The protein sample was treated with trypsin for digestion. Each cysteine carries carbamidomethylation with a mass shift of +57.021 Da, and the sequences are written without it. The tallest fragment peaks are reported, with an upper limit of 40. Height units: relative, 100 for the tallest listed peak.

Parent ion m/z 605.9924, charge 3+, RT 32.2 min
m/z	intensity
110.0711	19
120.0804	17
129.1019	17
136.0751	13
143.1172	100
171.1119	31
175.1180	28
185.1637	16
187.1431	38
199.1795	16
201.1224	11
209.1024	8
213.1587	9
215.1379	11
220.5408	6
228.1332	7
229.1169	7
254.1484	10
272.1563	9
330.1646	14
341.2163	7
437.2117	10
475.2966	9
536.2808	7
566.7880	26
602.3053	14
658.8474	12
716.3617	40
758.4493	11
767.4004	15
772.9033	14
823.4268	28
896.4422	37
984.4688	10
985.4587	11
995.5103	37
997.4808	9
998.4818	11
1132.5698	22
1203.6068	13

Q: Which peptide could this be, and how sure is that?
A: GITIN[+0.9840]IAHVEYETAKR
Assignment confidence: almost certain
Not ruled out: none

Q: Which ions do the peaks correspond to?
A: imm. H 110.0711 | imm. Y 136.0751 | a2 143.1172 | b2 171.1119 | y1 175.1180 | int(IT-CO) 187.1431 | int(IN[+0.9840]-CO) 201.1224 | int(AH) 209.1024 | int(IT) 215.1379 | int(IN[+0.9840]) 229.1169 | b3-H2O 254.1484 | b3 272.1563 | int(TIN[+0.9840]) 330.1646 | int(N[+0.9840]IAH) 437.2117 | y4 475.2966 | y9++ 566.7880 | y10++ 602.3053 | y11++ 658.8474 | y12++ 716.3617 | y6 767.4004 | y13++ 772.9033 | y14++ 823.4268 | y7 896.4422 | y8 995.5103 | y9 1132.5698 | y10 1203.6068

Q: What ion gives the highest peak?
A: m/z 143.1172: a2, the first 2 residues (GI), charge 1+, minus CO.